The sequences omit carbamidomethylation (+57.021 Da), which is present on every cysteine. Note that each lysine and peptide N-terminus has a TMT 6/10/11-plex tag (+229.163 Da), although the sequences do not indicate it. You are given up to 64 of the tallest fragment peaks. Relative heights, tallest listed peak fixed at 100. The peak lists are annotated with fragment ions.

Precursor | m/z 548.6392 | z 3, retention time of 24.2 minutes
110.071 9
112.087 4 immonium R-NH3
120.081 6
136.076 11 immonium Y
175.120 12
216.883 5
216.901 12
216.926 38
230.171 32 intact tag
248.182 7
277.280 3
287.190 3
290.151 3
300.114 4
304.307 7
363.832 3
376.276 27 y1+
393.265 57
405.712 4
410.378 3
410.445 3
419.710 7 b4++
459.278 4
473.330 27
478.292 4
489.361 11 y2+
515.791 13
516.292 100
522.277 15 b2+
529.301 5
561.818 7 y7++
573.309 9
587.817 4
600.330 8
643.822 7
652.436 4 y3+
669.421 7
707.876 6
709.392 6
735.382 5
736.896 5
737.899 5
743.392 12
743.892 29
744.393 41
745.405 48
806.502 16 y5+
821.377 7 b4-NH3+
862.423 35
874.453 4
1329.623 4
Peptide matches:
1. YECRPGYIK (very likely, 90%)
Modifications: only the fixed ones
Molecular formula: C69[13C]8H120N16[15N]2O19S
Calculated mass: 1642.8907 Da
Mass error: +3.1 ppm
Matched intensity: 20%
Cleavages seen: 5 of 8
Residues the ladder does not order: Y1-E2, C3-R4, P5-G6

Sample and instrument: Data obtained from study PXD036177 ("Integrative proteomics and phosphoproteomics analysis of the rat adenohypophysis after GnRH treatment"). The biological source of the sample is Rattus norvegicus. Experimental condition: material: adenohypophysis; multiplexed conditions: negative control and GnRH (gonadorelin) treated. The enzyme used for digestion was trypsin. Run on Q Exactive HF, fragmented with HCD.